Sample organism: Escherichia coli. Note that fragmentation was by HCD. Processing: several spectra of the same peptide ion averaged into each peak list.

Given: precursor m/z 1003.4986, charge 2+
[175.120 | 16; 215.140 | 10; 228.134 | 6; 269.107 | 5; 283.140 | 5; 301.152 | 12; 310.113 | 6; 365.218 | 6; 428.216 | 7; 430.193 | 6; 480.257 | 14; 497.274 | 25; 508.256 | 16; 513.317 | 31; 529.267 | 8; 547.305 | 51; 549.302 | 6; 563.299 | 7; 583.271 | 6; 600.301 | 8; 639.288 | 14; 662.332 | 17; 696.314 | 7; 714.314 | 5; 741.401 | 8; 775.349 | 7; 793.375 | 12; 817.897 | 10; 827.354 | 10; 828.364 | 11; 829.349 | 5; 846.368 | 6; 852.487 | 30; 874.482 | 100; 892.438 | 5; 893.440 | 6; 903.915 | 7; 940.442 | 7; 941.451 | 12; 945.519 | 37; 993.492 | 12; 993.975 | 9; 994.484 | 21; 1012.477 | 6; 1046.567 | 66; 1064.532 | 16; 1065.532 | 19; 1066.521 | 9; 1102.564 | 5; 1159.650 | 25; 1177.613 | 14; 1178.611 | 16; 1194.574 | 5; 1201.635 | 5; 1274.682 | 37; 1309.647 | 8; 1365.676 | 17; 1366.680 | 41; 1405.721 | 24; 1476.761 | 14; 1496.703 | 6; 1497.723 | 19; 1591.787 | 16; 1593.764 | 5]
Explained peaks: [(175.120, "y1+ +R"), (513.317, "y5+"), (874.482, "y8+ +PYT"), (945.519, "y9+ +A"), (1046.567, "y10+ +T"), (1159.650, "y11+ +I"), (1274.682, "y12+ +D"), (1405.721, "y13+ +M"), (1476.761, "y14+ +A"), (1591.787, "y15+ +D"), (583.271, "b6-H2O+"), (714.314, "b7-H2O+"), (829.349, "b8-H2O+"), (215.140, "int IT")]
Call: VSN[+0.9840]LDAMDITAPYTPGALR, probability 0.99
Modified residues: deamidation on N3 | Backbone bonds with an ion: 10 of 18